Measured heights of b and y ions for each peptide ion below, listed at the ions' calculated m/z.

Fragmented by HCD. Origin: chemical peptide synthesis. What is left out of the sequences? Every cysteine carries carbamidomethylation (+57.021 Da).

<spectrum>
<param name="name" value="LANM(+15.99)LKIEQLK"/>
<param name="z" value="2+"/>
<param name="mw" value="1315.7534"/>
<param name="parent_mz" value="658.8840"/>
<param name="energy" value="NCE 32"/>
<MZ>147.113 185.128 260.197 388.255 509.802 517.298 566.823 602.342 630.382 687.386 758.477 800.470 871.561 929.512 1057.571 1132.639 1203.677</MZ>
<ab>0.41 0.35 0.32 0.21 0.17 0.82 0.45 0.37 1.00 0.16 0.05 0.09 0.05 0.06 0.08 0.25 0.10</ab>
<annotation>"y1" "b2" "y2" "y3" "y8 2+" "y4" "y9 2+" "y10 2+" "y5" "b6" "y6" "b7" "y7" "b8" "b9" "y9" "y10"</annotation>
</spectrum>

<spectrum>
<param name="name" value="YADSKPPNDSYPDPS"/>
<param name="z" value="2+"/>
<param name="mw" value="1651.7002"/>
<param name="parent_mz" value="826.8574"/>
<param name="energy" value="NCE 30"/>
<MZ>203.103 235.108 318.130 350.135 415.182 437.167 565.262 578.246 662.314 988.437 1075.469 1088.453 1216.548 1238.532 1303.580 1418.607 1450.612</MZ>
<ab>1.00 0.07 0.06 0.06 0.31 0.06 0.05 0.04 0.02 0.02 0.04 0.13 0.03 0.16 0.01 0.02 0.09</ab>
<annotation>"y2" "b2" "y3" "b3" "y4" "b4" "b5" "y5" "b6" "b9" "b10" "y10" "y11" "b11" "y12" "y13" "b13"</annotation>
</spectrum>

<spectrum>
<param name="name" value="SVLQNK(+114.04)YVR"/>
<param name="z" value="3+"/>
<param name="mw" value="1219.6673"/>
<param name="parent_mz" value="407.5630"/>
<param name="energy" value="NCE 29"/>
<MZ>175.119 187.108 274.187 300.192 340.198 397.219 437.251 517.791 679.389 793.432 921.490</MZ>
<ab>0.42 0.45 0.34 0.03 0.06 0.07 0.81 0.20 0.30 1.00 0.25</ab>
<annotation>"y1" "b2" "y2" "b3" "y4 2+" "y5 2+" "y3" "y7 2+" "y4" "y5" "y6"</annotation>
</spectrum>

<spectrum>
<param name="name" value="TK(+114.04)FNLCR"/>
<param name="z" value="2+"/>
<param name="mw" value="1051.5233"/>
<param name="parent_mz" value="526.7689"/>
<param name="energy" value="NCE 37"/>
<MZ>175.119 335.150 344.193 448.234 562.277 709.345 951.483</MZ>
<ab>0.15 0.08 0.05 0.11 0.26 1.00 0.05</ab>
<annotation>"y1" "y2" "b2" "y3" "y4" "y5" "y6"</annotation>
</spectrum>

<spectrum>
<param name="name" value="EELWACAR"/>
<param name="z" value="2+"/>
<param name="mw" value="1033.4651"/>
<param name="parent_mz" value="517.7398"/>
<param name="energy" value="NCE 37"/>
<MZ>175.119 246.156 259.092 372.177 406.187 477.224 663.303 776.387 905.430</MZ>
<ab>0.17 0.07 0.33 0.03 0.26 1.00 0.85 0.33 0.03</ab>
<annotation>"y1" "y2" "b2" "b3" "y3" "y4" "y5" "y6" "y7"</annotation>
</spectrum>

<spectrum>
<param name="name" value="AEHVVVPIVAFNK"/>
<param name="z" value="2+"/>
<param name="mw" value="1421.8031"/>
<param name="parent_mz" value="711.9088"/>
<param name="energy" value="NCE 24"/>
<MZ>147.113 201.087 261.156 338.146 408.224 437.214 472.782 479.261 508.300 536.283 578.330 611.869 635.351 676.390 732.404 788.466 845.488 887.535 944.556 986.603 1015.594 1085.672 1162.662 1222.731 1276.705</MZ>
<ab>0.05 0.01 0.12 0.79 0.11 0.81 0.06 0.15 0.07 0.53 0.07 1.00 0.60 0.03 0.03 0.73 0.07 0.49 0.05 0.96 0.07 0.37 0.04 0.01 0.02</ab>
<annotation>"y1" "b2" "y2" "b3" "y3" "b4" "b9 2+" "y4" "b10 2+" "b5" "y5" "y11 2+" "b6" "y12 2+" "b7" "y7" "b8" "y8" "b9" "y9" "b10" "y10" "b11" "y11" "b12"</annotation>
</spectrum>

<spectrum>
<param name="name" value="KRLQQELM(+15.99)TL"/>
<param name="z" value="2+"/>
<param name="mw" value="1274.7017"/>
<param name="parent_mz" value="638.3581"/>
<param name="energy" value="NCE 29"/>
<MZ>132.102 233.150 285.203 380.185 392.227 398.287 448.769 493.269 522.287 526.346 572.811 654.405 783.447 896.531 991.513 1043.567 1144.614 1147.614</MZ>
<ab>0.09 0.59 0.09 0.29 0.08 0.04 0.31 0.07 0.94 0.24 0.70 0.27 0.61 1.00 0.03 0.59 0.04 0.04</ab>
<annotation>"y1" "y2" "b2" "y3" "b6 2+" "b3" "b7 2+" "y4" "b8 2+" "b4" "b9 2+" "b5" "b6" "b7" "y8" "b8" "b9" "y9"</annotation>
</spectrum>